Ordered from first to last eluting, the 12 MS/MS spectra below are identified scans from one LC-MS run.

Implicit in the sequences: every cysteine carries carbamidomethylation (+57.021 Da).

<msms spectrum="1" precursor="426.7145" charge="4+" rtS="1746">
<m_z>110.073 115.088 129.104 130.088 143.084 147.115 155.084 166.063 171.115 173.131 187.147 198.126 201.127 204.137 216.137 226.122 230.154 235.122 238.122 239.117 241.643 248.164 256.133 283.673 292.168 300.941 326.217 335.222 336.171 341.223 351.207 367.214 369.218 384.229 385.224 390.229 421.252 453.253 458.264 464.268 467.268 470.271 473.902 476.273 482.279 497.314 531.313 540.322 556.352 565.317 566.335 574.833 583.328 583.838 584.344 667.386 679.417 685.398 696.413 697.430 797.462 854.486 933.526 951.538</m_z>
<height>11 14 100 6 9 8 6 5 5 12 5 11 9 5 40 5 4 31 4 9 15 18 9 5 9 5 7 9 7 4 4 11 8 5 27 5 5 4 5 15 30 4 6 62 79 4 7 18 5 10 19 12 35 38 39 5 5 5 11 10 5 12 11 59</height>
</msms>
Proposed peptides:
- AAAAHDYMEANKNIGK - 90%
Marked peaks: 129.104 is y1-18 | 216.137 is y4^2 | 115.088 is a2 | 110.073 is imm(H) | 143.084 is b2 | 147.115 is y1 | 473.902 is y12^3 | 130.088 is y1-17 | 204.137 is y2

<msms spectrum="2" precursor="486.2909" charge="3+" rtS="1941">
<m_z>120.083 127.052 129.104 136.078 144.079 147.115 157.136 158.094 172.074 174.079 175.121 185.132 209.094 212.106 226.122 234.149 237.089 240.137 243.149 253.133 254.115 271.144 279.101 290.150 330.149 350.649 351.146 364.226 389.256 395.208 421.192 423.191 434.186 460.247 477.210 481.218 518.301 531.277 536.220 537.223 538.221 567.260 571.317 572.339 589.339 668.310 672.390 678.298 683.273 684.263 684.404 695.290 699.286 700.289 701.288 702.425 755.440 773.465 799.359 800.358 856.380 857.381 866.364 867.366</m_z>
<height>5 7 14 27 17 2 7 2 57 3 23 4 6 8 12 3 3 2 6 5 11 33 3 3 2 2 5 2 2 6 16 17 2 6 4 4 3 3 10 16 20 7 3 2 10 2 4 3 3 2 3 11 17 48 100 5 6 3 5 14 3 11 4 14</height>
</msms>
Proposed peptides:
- LAEKEIALAENKK - 90%
Marked peaks: 129.104 is y1-18 | 589.339 is y5 | 157.136 is a2 | 755.440 is b7 | 702.425 is y6 | 185.132 is b2 | 672.390 is y12^2 | 518.301 is y4 | 684.404 is b6 | 571.317 is b5 | 773.465 is y7 | 147.115 is y1 | 389.256 is y3
Likely also present: NGVYDMDR/2 at m/z 485.21, with 172.074 is b2 | 175.121 is y1 | 271.144 is b3 | 290.150 is y2 | 421.192 is y3 | 536.220 is y4 | 699.286 is y5

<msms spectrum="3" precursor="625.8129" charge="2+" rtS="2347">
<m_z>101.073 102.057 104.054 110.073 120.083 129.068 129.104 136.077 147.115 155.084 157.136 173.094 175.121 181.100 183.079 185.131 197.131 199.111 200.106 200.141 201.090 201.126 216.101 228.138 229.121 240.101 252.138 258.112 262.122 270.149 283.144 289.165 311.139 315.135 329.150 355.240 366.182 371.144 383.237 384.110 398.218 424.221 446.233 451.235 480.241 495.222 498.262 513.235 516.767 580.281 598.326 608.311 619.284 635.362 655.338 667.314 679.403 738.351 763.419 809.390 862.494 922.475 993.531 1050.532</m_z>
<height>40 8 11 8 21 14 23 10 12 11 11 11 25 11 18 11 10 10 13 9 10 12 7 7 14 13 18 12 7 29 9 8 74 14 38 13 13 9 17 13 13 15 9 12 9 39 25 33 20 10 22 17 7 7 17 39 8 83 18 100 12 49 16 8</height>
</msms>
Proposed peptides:
- EAQLAASEFER - 99%
Marked peaks: 809.390 is y7 | 738.351 is y6 | 311.139 is b3-18 | 922.475 is y8 | 101.073 is imm(Q) | 667.314 is y5 | 329.150 is b3 | 175.121 is y1 | 120.083 is imm(F) | 516.767 is y9-18^2 | 183.079 is b2-18 | 424.221 is b4-18 | 200.106 is internal AQ | 451.235 is y3 | 185.131 is internal LA | 157.136 is internal LA-28 | 173.094 is a2 | 201.090 is b2 | 580.281 is y4 | 1050.532 is y9 | 102.057 is a1

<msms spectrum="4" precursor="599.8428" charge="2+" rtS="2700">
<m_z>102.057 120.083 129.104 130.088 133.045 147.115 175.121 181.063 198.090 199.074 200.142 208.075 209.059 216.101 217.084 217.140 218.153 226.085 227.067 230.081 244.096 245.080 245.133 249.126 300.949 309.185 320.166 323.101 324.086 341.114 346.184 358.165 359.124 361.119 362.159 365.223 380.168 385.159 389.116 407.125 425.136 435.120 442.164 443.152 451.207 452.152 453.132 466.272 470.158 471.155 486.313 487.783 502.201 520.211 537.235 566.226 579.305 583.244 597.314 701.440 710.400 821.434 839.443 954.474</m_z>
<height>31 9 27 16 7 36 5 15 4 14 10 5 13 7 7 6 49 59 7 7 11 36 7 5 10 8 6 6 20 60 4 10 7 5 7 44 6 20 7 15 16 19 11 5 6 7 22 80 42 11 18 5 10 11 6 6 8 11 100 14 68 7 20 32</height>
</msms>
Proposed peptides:
- [-17.0265]-QLCLSKPTLR - 90%
Marked peaks: 385.159 is b3 | 486.313 is y4 | 701.440 is y6 | 133.045 is imm(C(cam)) | 175.121 is y1 | 487.783 is y8^2

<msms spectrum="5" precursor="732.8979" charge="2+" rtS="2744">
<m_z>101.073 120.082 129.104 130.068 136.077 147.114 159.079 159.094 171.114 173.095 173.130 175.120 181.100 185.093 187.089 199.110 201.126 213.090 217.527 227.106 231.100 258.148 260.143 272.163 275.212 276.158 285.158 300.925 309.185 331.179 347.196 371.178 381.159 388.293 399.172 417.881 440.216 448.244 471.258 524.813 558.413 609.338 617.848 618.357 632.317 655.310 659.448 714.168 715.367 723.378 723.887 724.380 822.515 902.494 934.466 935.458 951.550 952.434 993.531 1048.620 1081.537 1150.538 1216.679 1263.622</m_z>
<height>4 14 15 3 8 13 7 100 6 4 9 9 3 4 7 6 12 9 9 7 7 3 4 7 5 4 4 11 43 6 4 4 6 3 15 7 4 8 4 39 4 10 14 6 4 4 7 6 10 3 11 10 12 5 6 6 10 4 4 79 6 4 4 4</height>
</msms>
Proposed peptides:
- ETWPEYTGLIKK - 99%
Marked peaks: 159.094 is imm(W) | 1048.620 is y9 | 524.813 is y9^2 | 129.104 is y1-18 | 399.172 is b3-18 | 617.848 is y10^2 | 147.114 is y1 | 822.515 is y7 | 723.887 is p-18^2 | 724.380 is p-17^2 | 951.550 is y8 | 609.338 is y10-17^2 | 213.090 is b2-18 | 136.077 is imm(Y) | 659.448 is y6 | 159.079 is internal TG | 272.163 is internal TGL | 227.106 is internal PE | 231.100 is b2 | 199.110 is internal PE-28 | 171.114 is internal GL | 275.212 is y2 | 558.413 is y5 | 1216.679 is y10-18 | 388.293 is y3

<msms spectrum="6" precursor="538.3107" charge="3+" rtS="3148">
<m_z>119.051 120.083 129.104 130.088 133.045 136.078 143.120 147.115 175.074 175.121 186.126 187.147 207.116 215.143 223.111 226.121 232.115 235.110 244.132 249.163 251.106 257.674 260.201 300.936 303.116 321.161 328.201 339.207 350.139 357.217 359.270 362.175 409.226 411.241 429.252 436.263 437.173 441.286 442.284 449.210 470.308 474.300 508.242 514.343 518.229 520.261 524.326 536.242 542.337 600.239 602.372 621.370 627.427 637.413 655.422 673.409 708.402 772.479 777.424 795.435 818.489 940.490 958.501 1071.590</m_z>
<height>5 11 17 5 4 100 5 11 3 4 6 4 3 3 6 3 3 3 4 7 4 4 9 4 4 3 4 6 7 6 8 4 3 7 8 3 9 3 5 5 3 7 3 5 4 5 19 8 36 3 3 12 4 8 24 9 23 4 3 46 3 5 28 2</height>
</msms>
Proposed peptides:
- GKAATILYSSFDVIK - 99%
Marked peaks: 136.078 is imm(Y) | 795.435 is y7 | 542.337 is b6 | 958.501 is y8 | 655.422 is b7 | 708.402 is y6 | 524.326 is b6-18 | 129.104 is y1-18 | 621.370 is y5 | 120.083 is imm(F) | 147.115 is y1 | 260.201 is y2 | 437.173 is internal SSFD | 429.252 is b5 | 637.413 is b7-18 | 359.270 is y3 | 350.139 is internal SFD | 474.300 is y4 | 411.241 is b5-18 | 357.217 is internal AATI | 186.126 is b2 | 223.111 is internal YS-28 | 514.343 is a6 | 940.490 is y8-18 | 449.210 is internal SFDV | 130.088 is y1-17 | 627.427 is a7 | 251.106 is internal YS | 328.201 is b4 | 362.175 is internal FDV | 244.132 is internal AAT | 187.147 is internal TI-28 | 207.116 is internal SF-28 | 235.110 is internal SF | 175.074 is internal SS | 215.143 is internal TI | 226.121 is internal AAT-18 | 777.424 is y7-18 | 818.489 is b8 | 1071.590 is y9

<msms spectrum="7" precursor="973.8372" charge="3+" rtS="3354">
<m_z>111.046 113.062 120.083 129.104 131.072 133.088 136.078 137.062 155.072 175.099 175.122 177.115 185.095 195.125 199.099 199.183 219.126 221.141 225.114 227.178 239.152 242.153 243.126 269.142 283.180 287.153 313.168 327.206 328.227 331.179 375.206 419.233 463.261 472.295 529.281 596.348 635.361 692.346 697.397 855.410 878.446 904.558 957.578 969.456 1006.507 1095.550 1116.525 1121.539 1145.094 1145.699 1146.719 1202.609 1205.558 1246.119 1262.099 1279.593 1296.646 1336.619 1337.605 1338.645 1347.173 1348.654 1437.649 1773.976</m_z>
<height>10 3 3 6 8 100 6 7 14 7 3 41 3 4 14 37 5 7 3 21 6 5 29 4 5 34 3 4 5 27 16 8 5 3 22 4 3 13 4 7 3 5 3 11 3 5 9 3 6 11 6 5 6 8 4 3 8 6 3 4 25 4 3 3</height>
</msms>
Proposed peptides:
- LITTSDVSRPGLELTGYFNYYPQER - 99%
Marked peaks: 199.183 is a2 | 1347.173 is y23^2 | 529.281 is y4 | 227.178 is b2 | 692.346 is y5 | 969.456 is y7 | 1116.525 is y8 | 1296.646 is y22^2 | 1246.119 is y21^2 | 855.410 is y6 | 136.078 is imm(Y) | 1336.619 is y10 | 1145.094 is y19^2 | 1095.550 is y18^2 | 1202.609 is y20^2 | 328.227 is b3 | 1338.645 is y23-17^2 | 175.122 is y1 | 1279.593 is y9 | 120.083 is imm(F)

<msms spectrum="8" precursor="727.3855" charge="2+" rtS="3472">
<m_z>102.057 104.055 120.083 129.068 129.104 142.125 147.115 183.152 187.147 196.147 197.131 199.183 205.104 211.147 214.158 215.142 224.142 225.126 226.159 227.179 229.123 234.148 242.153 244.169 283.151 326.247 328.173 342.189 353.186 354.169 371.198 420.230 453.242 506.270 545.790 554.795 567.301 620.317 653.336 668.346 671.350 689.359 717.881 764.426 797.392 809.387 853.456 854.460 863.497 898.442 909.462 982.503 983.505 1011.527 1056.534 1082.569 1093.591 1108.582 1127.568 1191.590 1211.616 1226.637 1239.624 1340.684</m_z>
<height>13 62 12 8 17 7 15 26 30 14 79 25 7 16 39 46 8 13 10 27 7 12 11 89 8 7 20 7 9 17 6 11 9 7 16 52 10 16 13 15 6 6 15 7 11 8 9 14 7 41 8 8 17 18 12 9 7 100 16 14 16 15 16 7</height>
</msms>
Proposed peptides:
- ITMPLTETFWSK - 99%
Marked peaks: 1108.582 is y9 | 197.131 is b2-18 | 104.055 is imm(M) | 554.795 is y9^2 | 215.142 is b2 | 898.442 is y7 | 187.147 is a2 | 183.152 is internal PL-28 | 328.173 is b3-18 | 1011.527 is y8 | 129.104 is y1-18 | 545.790 is y9-18^2 | 1239.624 is y10 | 211.147 is internal PL | 620.317 is y10^2 | 147.115 is y1 | 668.346 is y5 | 102.057 is imm(E) | 234.148 is y2 | 120.083 is imm(F) | 420.230 is y3 | 797.392 is y6 | 567.301 is y4 | 1340.684 is y11 | 342.189 is internal MPL | 506.270 is y8^2 | 689.359 is internal PLTETF

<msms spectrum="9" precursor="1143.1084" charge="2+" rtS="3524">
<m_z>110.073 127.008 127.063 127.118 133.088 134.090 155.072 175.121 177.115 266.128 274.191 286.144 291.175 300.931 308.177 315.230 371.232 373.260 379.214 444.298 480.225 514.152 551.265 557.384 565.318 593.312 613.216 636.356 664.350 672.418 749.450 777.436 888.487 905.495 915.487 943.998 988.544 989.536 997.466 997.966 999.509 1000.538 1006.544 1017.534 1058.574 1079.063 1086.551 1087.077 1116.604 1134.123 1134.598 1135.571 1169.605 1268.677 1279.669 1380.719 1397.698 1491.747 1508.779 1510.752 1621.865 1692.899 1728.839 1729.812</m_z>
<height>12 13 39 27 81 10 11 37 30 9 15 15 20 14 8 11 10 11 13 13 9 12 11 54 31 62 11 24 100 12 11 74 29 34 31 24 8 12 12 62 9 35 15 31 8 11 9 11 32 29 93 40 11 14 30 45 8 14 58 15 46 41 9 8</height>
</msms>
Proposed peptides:
- IGDIGHAIQTYVESEDLAVVR - 99%
Marked peaks: 664.350 is b7 | 1134.598 is p-17^2 | 777.436 is b8 | 593.312 is b6 | 1508.779 is y13 | 557.384 is y5 | 1621.865 is y14 | 1380.719 is y12 | 1692.899 is y15 | 175.121 is y1 | 1000.538 is y18^2 | 905.495 is b9 | 1116.604 is y10 | 915.487 is y16^2 | 565.318 is a6 | 1017.534 is y9 | 1279.669 is y11 | 888.487 is y8 | 943.998 is y17^2 | 636.356 is a7 | 1006.544 is b10 | 286.144 is b3 | 274.191 is y2 | 1268.677 is b12 | 1491.747 is y13-17 | 444.298 is y4 | 379.214 is internal IGHA | 672.418 is y6 | 110.073 is imm(H) | 373.260 is y3 | 1169.605 is b11 | 1728.839 is b16 | 266.128 is internal GHA | 308.177 is internal IGH

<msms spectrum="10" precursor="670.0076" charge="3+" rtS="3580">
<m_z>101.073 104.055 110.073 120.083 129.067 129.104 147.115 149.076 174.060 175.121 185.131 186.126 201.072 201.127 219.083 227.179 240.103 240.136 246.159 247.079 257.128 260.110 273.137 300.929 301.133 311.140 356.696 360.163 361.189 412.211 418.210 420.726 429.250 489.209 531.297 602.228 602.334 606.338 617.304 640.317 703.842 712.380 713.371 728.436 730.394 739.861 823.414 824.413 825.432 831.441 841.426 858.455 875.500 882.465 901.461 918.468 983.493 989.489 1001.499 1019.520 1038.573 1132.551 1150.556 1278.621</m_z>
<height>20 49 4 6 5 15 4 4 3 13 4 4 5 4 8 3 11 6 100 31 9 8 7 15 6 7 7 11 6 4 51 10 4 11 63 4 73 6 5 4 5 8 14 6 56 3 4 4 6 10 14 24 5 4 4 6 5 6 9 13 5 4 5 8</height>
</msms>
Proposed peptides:
- MDLEKLTSTMQQALGDAR - 99%
Marked peaks: 246.159 is y2 | 602.334 is y6 | 531.297 is y5 | 730.394 is b6 | 418.210 is y4 | 104.055 is imm(M) | 247.079 is b2 | 858.455 is y8 | 101.073 is imm(Q) | 713.371 is y7-17 | 841.426 is y8-17 | 1019.520 is b9 | 175.121 is y1 | 489.209 is b4 | 360.163 is b3 | 831.441 is b7 | 420.726 is y8-18^2 | 1001.499 is b9-18 | 257.128 is internal QQ | 712.380 is b6-18 | 260.110 is internal MQ | 219.083 is a2 | 1278.621 is b11 | 356.696 is b6-18^2 | 989.489 is y9 | 918.468 is b8 | 361.189 is y3 | 1150.556 is b10 | 703.842 is b12^2 | 617.304 is b5 | 824.413 is b15^2 | 185.131 is internal AL | 1132.551 is b10-18

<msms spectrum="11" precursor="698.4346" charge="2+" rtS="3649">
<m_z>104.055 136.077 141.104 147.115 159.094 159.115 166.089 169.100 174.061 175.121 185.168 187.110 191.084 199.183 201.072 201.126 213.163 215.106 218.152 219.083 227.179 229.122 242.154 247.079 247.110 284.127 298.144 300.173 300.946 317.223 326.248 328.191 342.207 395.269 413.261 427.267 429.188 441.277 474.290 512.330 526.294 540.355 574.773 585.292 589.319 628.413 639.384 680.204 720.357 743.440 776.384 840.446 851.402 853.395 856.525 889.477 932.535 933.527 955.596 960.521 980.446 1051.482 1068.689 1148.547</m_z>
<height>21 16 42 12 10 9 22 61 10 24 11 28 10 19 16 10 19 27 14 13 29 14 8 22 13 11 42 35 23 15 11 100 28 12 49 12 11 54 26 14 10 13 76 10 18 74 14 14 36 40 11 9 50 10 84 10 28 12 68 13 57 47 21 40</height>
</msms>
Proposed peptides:
- VDLLVLDPTIVAK - 99%
Marked peaks: 328.191 is b3 | 856.525 is y8 | 628.413 is y6 | 955.596 is y9 | 441.277 is b4 | 743.440 is y7 | 342.207 is internal DLL | 187.110 is a2 | 215.106 is b2 | 1068.689 is y10 | 317.223 is y3 | 218.152 is y2 | 147.115 is y1 | 326.248 is internal LLV | 201.126 is y2-17
Likely also present: MDPAEMMDWIR/2 at m/z 697.81, with 175.121 is y1 | 247.079 is b2 | 474.290 is y3 | 589.319 is y4 | 720.357 is y5 | 851.402 is y6 | 980.446 is y7 | 1051.482 is y8

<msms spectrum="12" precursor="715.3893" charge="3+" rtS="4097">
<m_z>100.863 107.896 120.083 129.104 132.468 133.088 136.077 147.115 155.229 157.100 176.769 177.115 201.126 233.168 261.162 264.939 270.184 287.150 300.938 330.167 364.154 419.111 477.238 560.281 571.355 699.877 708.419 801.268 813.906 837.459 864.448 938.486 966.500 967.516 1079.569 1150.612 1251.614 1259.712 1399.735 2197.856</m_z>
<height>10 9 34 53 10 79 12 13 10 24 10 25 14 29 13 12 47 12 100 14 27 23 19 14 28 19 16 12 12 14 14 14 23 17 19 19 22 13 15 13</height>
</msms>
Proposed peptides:
- GVIFTDIFTALEEHPDLVK - 99%
Marked peaks: 129.104 is a2 | 270.184 is b3 | 120.083 is imm(F) | 571.355 is y5 | 364.154 is internal FTD | 157.100 is b2 | 966.500 is y8 | 477.238 is internal IFTD | 699.877 is y12^2 | 1079.569 is y9 | 1150.612 is y10 | 708.419 is y6 | 864.448 is y15^2 | 330.167 is internal TDI | 837.459 is y7 | 147.115 is y1

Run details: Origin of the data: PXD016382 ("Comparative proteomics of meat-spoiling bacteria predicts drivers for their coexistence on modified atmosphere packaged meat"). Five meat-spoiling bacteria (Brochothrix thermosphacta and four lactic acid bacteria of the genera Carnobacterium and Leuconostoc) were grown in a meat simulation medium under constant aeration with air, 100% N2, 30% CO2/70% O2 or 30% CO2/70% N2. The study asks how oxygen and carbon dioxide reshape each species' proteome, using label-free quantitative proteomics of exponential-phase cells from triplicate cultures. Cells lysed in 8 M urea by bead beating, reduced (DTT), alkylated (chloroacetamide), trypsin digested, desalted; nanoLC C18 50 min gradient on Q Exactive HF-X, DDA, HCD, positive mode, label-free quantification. Experimental condition: material: bacterial cells; medium: meat simulation medium; time: exponential growth phase. The enzyme used for digestion was trypsin. Tandem mass spectra were obtained on Q Exactive HF-X by means of HCD fragmentation.